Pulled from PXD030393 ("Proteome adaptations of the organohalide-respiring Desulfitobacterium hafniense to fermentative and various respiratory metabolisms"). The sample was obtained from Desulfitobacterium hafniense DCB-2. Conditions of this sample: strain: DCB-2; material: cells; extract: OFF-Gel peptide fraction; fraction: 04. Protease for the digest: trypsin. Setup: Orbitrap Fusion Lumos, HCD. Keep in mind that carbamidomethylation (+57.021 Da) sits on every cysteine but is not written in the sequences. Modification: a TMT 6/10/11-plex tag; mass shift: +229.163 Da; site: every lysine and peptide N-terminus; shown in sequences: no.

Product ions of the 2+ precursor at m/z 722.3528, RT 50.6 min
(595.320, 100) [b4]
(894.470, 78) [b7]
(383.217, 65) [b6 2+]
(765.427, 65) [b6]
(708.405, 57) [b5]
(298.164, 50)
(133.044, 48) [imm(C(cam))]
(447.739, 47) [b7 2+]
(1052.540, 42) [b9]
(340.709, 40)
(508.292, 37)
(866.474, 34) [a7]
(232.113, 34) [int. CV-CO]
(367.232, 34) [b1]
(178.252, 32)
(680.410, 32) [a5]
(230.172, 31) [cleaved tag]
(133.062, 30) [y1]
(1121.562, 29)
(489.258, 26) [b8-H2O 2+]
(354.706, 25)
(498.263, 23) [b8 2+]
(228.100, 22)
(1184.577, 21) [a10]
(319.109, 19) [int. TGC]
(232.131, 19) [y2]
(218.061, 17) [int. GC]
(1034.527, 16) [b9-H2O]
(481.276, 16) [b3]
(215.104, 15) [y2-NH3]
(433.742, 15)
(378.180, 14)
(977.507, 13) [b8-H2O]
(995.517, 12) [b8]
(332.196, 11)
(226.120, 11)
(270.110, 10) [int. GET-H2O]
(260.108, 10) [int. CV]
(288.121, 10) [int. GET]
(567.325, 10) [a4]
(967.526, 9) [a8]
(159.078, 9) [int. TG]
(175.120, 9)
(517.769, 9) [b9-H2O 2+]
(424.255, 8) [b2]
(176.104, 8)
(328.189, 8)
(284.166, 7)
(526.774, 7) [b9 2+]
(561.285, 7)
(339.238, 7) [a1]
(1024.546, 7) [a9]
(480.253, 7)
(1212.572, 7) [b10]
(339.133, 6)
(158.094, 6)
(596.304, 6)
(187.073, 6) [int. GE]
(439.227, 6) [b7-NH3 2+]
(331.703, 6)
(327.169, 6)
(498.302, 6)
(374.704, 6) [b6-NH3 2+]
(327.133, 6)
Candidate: HGGNLGETGCVN (0.99)
Chemical formula: C55[13C]4H95N18[15N]O21S | Calculated monoisotopic mass: 1442.6775 Da | Explained intensity: 73% | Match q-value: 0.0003 | Protein: Probable transcriptional regulatory protein Dhaf_3629 (Dhaf_3629, B8FQV9) | Species: Desulfitobacterium hafniense | Measured neutral mass: 1442.691 Da | Order not fixed by the main ion series: none